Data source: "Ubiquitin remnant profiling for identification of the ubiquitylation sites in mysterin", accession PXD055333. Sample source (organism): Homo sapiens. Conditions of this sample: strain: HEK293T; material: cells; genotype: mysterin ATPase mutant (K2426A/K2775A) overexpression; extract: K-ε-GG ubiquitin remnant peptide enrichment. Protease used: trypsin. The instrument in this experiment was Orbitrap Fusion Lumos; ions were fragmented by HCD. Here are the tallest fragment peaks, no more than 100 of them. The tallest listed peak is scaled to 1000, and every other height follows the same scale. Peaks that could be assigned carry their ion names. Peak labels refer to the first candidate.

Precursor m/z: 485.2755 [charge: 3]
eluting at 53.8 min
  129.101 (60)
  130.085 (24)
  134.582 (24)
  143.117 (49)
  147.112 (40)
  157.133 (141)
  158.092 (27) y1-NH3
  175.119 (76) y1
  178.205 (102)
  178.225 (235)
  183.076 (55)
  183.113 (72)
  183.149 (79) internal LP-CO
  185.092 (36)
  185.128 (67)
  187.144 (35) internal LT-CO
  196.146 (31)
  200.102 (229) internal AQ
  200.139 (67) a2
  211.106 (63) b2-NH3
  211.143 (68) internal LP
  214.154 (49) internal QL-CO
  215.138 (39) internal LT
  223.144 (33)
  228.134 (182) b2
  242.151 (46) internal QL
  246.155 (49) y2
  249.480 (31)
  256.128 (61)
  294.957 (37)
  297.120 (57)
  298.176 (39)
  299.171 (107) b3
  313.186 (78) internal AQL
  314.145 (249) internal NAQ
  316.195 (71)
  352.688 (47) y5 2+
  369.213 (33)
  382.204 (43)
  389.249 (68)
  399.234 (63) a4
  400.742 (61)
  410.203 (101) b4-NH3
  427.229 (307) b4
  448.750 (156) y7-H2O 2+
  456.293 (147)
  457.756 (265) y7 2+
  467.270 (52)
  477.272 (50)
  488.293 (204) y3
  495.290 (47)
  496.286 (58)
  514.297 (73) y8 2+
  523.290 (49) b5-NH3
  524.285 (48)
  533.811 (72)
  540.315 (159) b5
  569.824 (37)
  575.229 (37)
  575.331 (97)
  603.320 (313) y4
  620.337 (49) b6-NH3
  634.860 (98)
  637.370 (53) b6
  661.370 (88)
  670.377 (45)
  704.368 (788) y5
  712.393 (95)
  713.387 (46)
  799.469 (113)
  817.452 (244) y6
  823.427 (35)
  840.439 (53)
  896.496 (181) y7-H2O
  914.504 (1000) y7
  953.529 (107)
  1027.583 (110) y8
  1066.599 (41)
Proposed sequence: INAQLPLTDK(+114.04)AR, very high, 99%
Modified residues: a diglycine remnant of ubiquitin on K10 | Elemental formula: C62H108N20O20 | Calculated monoisotopic mass: 1452.8049 Da | Explained intensity: 66% | Bond coverage: 10 of 11 | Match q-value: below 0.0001 | Protein match: Dephospho-CoA kinase domain-containing protein (DCAKD, Q8WVC6) | Measured neutral mass: 1452.805 Da